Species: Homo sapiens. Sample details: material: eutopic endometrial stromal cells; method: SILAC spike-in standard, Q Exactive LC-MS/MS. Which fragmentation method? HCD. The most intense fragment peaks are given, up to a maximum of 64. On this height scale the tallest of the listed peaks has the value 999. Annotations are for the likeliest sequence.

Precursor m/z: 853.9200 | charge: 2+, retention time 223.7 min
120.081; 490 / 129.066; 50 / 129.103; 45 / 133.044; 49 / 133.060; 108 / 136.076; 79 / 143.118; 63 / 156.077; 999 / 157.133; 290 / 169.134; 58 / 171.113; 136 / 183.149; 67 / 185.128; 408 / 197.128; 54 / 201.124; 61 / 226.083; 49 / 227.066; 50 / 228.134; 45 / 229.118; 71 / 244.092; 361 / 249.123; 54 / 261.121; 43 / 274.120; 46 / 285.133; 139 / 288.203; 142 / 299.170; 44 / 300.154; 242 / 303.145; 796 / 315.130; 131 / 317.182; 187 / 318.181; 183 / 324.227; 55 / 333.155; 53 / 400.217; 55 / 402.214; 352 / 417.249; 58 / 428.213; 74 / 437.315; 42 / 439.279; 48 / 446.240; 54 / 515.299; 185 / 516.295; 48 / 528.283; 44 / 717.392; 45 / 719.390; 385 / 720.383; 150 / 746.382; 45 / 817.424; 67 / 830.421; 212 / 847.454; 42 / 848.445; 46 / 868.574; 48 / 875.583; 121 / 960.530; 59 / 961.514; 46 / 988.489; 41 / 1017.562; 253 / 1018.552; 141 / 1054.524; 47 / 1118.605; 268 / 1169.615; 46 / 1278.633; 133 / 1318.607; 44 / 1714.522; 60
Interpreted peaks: y1 156.077 | y2 303.145 | y3 402.214 | y4 515.299 | y6 719.390 | y7 847.454 | y8 960.530 | y9 1017.562 | y10 1118.605 | y11 1278.633 | b2 185.128 | b3 300.154 | b4 428.213 | y2-H2O 285.133 | y7-NH3 830.421 | a2 157.133 | a4 400.217 | GL-CO internal 143.118 | GL internal 171.113 | DQ internal 244.092 | GLQ internal 299.170 | ADQ internal 315.130 | GFL internal 318.181 | QGF internal 333.155 | GFLV internal 417.249 | LQGF internal 446.240 | immonium F 120.081 | immonium C(cam) 133.044
Best match: LADQC(cam)TGLQGFLVFH picked at isotope +1 - 90%
Mods: carbamidomethylation on C5 | Monoisotopic mass: 1704.8294 Da | Intensity explained: 73% | Measured neutral mass: 1705.825 Da (M+1 peak) | Order taken from the database: L1-A2, G10-F11